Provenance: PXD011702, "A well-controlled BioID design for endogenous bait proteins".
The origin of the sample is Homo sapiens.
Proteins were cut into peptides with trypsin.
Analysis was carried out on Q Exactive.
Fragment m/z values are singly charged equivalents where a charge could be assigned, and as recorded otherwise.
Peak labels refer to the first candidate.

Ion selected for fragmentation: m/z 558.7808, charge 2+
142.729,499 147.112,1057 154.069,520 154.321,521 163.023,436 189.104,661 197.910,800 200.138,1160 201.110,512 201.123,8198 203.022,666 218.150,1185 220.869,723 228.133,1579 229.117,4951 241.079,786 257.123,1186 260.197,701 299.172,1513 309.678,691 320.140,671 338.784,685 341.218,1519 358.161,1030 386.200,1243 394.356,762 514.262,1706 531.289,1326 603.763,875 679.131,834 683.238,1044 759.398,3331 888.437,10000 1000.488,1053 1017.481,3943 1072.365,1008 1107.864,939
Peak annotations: 147.11 y1; 201.12 a2; 229.12 b2; 257.12 int. QQ; 358.16 b3; 386.20 y3-NH3; 514.26 y4-NH3; 531.29 y4; 759.40 y6; 888.44 y7; 1017.48 y8
Top candidate: VEEDIQQQK, almost certain, 99%
Mods: none
Backbone bonds with an ion: 5 of 8
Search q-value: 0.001
Taxon: Homo sapiens
Precursor neutral mass: 1115.547 Da
Order not fixed by the main ion series: D4-I5